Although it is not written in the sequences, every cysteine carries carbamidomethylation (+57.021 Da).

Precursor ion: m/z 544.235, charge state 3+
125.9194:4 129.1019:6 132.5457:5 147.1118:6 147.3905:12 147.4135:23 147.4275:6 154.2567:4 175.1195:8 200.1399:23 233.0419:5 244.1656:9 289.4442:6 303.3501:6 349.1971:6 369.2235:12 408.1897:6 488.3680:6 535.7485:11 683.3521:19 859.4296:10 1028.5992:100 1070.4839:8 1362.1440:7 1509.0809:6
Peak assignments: 175.1195 = y1; 369.2235 = y3; 683.3521 = y6; 1070.4839 = y9; 535.7485 = y9^2
First choice: GDDCIYSHDAQPPR
Confidence in the match: high, 90%
PTMs: only the fixed ones
Elemental formula: C67H99N21O25S
Explained intensity: 18%
Backbone bonds with an ion: 4 of 13
Neutral mass: 1629.683 Da
Residues whose order the peaks leave open: G1-I5, Y6-H8, D9-Q11

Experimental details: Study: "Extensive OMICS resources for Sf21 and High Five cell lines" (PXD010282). Species in the dataset: Spodoptera frugiperda and Trichoplusia ni. Conditions of this sample: strain: High Five; material: cells; extract: tryptic peptides, high pH reversed-phase prefractionated; method: MaxQuant Andromeda peak list, HCD FTMS. Enzyme used for proteolysis: trypsin. Note that fragments of known charge are reported as if singly charged.